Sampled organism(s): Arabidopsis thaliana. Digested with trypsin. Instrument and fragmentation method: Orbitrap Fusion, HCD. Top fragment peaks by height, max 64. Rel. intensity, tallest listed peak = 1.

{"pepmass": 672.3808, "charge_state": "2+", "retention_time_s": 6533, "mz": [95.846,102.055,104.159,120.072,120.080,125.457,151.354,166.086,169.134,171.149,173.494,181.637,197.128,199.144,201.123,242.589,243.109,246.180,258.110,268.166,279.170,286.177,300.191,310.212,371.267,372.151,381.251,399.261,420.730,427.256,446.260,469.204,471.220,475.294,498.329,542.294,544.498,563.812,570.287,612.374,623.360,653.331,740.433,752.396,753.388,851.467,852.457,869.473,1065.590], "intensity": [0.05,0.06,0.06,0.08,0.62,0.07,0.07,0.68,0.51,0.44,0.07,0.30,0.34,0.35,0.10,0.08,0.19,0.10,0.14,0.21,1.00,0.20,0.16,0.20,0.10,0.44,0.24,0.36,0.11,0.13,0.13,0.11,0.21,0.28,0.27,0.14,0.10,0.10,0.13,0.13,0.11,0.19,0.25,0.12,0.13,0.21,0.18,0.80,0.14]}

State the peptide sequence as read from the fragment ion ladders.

At charge 2+, a precursor m/z of 672.3808 gives a neutral mass of 1342.747 Da.

Start at 19.018 (water plus a proton) and follow the y series from the C-terminus:
y1 166.086: +147.068 = F
y2 279.170: +113.084 = L/I
y4 475.294: +196.124 = a gap, perhaps P + V
MH+ minus the last y ion: 868.46 = a gap (residues unknown)

Reading the b ions from the N-terminus, with a proton (1.007) as the start:
b2 199.144: +198.137 = possibly V + V
b3 286.177: +87.033 = S
b4 399.261: +113.084 = L/I
b5 498.329: +99.068 = V
b6 612.374: +114.045 = N
b7 740.433: +128.059 = Q
b8 869.473: +129.040 = E
b10 1065.590: +196.117 = a gap, perhaps P + V
Going from the last b ion to the whole peptide (MH+ minus water): 260.15 = a gap, perhaps F + L/I

Combined: [198.137 Da]SLVNQE[196.117 Da]LF. These steps give only the mass of each gap. Mass does not tell L from I, so L stands for either.

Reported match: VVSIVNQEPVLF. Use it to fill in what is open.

- VV: calculated 198.137, observed 198.137
- PV: calculated 196.121, observed 196.117
Calculated mass 1342.750 Da; observed 1342.747 Da.

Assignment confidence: very strong, 99%
Fragment assignments:
y2 279.17
b8 869.47
y1 166.09
imm(F) 120.08
internal PV-CO 169.13
internal NQE 372.15
a2 171.15
b4 399.26
b2 199.14
internal PV 197.13
y4 475.29
b5 498.33
b7 740.43
b4-H2O 381.25
internal VNQE 471.22
b8-H2O 851.47
b3-H2O 268.17
b3 286.18
internal PVL 310.21
internal NQ 243.11
internal VSI 300.19
internal QE 258.11
b10 1065.59
b6 612.37
internal NQEP 469.20
a4 371.27
internal SI 201.12
imm(E) 102.06